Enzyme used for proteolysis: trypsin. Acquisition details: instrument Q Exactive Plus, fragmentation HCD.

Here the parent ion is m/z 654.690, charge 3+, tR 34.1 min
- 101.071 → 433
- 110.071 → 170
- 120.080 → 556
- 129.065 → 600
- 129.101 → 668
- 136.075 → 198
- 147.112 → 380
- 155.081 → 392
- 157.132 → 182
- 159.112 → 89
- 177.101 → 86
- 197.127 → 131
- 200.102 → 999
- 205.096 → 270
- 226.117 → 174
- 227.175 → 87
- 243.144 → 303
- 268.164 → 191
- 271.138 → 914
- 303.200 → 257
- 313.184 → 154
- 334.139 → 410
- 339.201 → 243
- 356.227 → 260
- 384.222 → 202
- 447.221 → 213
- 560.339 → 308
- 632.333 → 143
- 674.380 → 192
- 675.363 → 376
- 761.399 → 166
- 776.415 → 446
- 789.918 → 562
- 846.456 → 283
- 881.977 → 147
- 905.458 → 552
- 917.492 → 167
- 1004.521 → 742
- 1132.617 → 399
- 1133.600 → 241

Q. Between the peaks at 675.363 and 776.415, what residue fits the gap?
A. gap=101.052; residue=threonine (T); residue mass=101.048

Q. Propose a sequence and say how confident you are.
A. GAAALGFEIKVETN(+0.98)GSIGVK
Match confidence: 98%

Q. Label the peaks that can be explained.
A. y1 at 147.112, y3 at 303.200, y6 at 560.339, y7 at 675.363, y8 at 776.415, y9 at 905.458, y10 at 1004.521, y11 at 1132.617, y14++ at 761.399, y15++ at 789.918, y16++ at 846.456, y17++ at 881.977, y18++ at 917.492, b2 at 129.065, b3 at 200.102, b4 at 271.138, b5 at 384.222, y1-H2O at 129.101, a2 at 101.071, a4 at 243.144, a5 at 356.227, internal-GF-CO at 177.101, internal-GF at 205.096, internal-AALG at 313.184, internal-GFE at 334.139, internal-LGFE at 447.221, immonium F at 120.080